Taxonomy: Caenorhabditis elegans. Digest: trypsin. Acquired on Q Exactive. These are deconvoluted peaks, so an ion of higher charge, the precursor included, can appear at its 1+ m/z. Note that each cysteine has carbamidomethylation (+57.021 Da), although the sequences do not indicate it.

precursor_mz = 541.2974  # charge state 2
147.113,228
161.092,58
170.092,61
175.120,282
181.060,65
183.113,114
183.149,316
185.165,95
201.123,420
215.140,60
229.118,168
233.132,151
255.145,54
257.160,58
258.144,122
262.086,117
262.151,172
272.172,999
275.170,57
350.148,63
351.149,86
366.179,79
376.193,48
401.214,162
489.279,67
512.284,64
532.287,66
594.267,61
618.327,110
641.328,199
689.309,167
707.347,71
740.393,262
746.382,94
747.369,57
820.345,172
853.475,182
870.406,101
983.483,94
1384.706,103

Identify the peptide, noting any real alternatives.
{"EVLVEHVEK": "near certain, 99%"}

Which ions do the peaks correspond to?
147.113 y1; 201.123 a2; 229.118 b2; 258.144 y2-H2O; 366.179 internal VEH; 512.284 y4; 532.287 precursor-H2O^2+; 641.328 y5; 740.393 y6; 853.475 y7

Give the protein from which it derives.
DNA replication licensing factor mcm-6 (mcm-6, P34647), residues 642 to 650.